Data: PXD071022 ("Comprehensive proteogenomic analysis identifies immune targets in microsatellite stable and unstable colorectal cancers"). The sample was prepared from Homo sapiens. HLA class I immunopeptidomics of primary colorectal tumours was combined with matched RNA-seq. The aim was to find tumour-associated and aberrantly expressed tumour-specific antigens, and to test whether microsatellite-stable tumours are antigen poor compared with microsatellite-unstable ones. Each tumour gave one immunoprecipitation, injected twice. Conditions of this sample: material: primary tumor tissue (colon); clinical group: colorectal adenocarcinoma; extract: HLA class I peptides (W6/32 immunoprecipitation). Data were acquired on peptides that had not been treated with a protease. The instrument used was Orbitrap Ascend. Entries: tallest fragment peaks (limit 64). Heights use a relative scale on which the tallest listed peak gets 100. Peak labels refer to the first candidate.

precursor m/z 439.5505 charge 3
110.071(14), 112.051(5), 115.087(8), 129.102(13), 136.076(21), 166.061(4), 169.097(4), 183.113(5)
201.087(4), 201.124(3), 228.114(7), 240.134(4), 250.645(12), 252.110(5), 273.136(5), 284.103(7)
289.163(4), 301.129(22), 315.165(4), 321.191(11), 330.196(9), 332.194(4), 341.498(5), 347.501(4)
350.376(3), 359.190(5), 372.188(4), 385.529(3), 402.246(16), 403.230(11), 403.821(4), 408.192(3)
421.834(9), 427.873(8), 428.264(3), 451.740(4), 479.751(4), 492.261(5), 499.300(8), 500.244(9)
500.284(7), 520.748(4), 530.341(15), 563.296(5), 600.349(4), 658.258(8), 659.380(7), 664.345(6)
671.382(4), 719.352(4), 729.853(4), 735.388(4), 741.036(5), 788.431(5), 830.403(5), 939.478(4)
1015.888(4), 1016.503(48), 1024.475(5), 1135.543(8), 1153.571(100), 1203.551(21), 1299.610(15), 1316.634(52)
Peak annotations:
m/z 1153.571: y9
m/z 1316.634: p
m/z 1016.503: y8
m/z 301.129: b2
m/z 136.076: Y immonium
m/z 402.246: y3
m/z 530.341: y4
m/z 110.071: H immonium
m/z 321.191: y5-H2O++
m/z 500.244: y8-NH3++
m/z 330.196: y5++
m/z 658.258: b5
m/z 659.380: y5
m/z 252.110: HN internal
m/z 273.136: a2
m/z 788.431: y6
m/z 372.188: EKN internal
m/z 451.740: y7++
Possible identities:
1. YHNNEEKNRL	very strong, 99%
Calculated monoisotopic mass: 1315.6269 Da
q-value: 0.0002
Source protein: SPRY domain-containing protein 7 (SPRYD7, Q5W111)
Residues: 109-118
Protein's organism: Homo sapiens
Order not shown by the fragments: N8-L10